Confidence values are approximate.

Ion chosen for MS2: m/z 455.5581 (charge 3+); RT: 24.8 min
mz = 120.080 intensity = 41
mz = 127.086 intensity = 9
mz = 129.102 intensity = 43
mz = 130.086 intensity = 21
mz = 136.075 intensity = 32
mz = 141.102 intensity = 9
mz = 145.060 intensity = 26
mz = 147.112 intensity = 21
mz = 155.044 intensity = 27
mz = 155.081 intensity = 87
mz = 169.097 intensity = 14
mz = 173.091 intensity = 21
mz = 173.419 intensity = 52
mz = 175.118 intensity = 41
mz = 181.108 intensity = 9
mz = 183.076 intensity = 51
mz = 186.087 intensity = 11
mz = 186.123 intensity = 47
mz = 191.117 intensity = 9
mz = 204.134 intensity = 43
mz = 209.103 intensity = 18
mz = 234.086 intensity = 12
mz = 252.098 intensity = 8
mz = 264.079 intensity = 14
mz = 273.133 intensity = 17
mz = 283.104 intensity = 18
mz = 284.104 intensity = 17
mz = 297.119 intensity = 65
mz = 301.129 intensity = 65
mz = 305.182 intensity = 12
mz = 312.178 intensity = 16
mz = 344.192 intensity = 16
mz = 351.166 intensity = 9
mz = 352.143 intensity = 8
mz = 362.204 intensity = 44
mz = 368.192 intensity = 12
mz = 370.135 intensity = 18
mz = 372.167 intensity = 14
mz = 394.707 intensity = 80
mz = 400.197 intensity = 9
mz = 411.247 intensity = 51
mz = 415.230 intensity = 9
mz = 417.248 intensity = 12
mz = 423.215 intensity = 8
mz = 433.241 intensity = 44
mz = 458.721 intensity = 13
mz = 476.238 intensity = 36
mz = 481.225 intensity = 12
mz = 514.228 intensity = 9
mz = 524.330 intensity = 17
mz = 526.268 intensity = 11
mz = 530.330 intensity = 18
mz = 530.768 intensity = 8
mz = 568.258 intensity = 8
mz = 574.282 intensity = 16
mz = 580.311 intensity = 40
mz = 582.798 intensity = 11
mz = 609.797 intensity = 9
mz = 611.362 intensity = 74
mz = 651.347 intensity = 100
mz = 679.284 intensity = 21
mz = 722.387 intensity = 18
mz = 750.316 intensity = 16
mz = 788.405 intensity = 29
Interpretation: EANVYHAFAGTGK, 99%
Formula: C61H89N17O19
Monoisotopic mass: 1363.6521 Da
Error: +0.3 ppm
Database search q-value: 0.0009
From protein: Serine/threonine-protein kinase RIO1 (RIO1, Q12196)
Precursor neutral mass: 1363.652 Da
Marked peaks:
651.347: y7
394.707: y8^2+
297.119: b3-H2O
301.129: internal YH
183.076: b2-H2O
186.123: y2-H2O
362.204: y4
433.241: y5
204.134: y2
129.102: y1-H2O
120.080: immonium F
580.311: y6
476.238: y9^2+
136.075: immonium Y
788.405: y8
173.091: a2
130.086: y1-NH3
147.112: y1
209.103: internal HA
273.133: internal YH-CO
344.192: y4-H2O
574.282: y11-NH3^2+
372.167: internal YHA
305.182: y3
582.798: y11^2+
186.087: internal AN
609.797: y12-NH3^2+
400.197: internal VYH
415.230: y5-H2O
181.108: internal HA-CO

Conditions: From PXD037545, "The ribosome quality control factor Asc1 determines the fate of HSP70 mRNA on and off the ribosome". The sample comes from Saccharomyces cerevisiae. Sample details: strain: BY4741; material: cell lysate; genotype: Asc1-3xFLAG tagged; treatment: heat shock 42°C; time: 1 h; medium: YPD; extract: anti-FLAG immunoprecipitation. Proteolysis: trypsin. The instrument used was Orbitrap Fusion.